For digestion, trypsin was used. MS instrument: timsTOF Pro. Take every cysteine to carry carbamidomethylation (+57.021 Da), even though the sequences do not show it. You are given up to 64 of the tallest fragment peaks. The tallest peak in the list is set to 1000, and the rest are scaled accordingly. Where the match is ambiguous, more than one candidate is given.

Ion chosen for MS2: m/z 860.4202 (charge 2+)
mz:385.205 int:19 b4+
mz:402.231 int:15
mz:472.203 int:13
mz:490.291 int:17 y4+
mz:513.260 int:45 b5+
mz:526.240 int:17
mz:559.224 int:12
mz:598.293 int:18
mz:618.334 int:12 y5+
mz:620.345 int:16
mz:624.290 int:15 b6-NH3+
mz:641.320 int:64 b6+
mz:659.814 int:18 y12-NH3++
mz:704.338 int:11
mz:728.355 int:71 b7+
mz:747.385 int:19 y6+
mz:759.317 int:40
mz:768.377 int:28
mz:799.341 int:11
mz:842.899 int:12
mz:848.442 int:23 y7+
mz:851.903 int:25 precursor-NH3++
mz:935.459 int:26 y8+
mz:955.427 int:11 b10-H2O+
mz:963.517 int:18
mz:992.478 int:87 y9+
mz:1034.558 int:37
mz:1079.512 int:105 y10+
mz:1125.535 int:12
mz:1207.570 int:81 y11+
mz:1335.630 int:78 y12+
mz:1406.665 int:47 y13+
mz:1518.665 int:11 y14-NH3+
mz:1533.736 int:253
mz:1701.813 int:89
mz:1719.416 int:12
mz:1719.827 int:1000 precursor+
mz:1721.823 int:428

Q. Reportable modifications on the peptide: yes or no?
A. The answer is no.

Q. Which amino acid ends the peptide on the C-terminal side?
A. It is lysine (K).

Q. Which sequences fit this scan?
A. ALEAQQSGSTEQTELK
P(correct): 99%

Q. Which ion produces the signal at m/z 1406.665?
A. m/z: 1406.665 | Ion: y13+ | Description: the last 13 residues (AQQSGSTEQTELK), charge 1+

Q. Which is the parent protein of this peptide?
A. ATP phosphoribosyltransferase (PDIGIT_LOCUS14920, A0A9W4XV10), residues 144 to 159.